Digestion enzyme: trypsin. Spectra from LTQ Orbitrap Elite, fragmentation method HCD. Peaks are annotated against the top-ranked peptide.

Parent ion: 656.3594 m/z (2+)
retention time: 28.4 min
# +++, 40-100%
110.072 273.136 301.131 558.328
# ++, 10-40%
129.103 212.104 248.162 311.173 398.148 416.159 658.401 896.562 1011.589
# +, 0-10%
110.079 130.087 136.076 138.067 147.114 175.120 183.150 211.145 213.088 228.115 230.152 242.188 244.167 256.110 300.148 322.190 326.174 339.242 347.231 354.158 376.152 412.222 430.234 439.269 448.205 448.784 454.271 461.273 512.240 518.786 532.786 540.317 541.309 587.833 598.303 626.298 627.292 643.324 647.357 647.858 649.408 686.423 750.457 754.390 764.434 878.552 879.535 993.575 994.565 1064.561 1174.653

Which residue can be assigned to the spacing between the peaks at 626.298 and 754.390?
The residue matching the gap of 128.092 is lysine (K), residue mass 128.095.

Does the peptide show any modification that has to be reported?
Modifications to report: none.

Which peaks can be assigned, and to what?
147.114 [y1], 248.162 [y2], 347.231 [y3], 461.273 [y4], 558.328 [y5], 686.423 [y6], 896.562 [y8], 448.784 [y8++], 1011.589 [y9], 1174.653 [y10], 587.833 [y10++], 301.131 [b2], 416.159 [b3], 626.298 [b5], 754.390 [b6], 1064.561 [b9], 532.786 [b9++], 129.103 [y1-H2O], 130.087 [y1-NH3], 230.152 [y2-H2O], 540.317 [y5-H2O], 878.552 [y8-H2O], 879.535 [y8-NH3], 993.575 [y9-H2O], 994.565 [y9-NH3], 398.148 [b3-H2O], 273.136 [a2], 598.303 [a5], 647.357 [prec-H2O++], 183.150 [internal PI-CO], 211.145 [internal PI], 212.104 [internal PN], 213.088 [internal DP], 242.188 [internal IK], 311.173 [internal PNV], 326.174 [internal DPI], 339.242 [internal PIK], 376.152 [internal YDP], 412.222 [internal PNVT], 439.269 [internal KPNV], 454.271 [internal DPIK], 649.408 [internal PIKPNV], 110.072 [immonium H], 136.076 [immonium Y]

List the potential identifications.
HYDPIKPNVTK
Match confidence: very strong, 99%

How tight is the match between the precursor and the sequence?
The mass error is +4.5 ppm, as the calculated m/z is 656.3564.

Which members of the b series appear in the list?
b2, b3, b5, b6 and b9.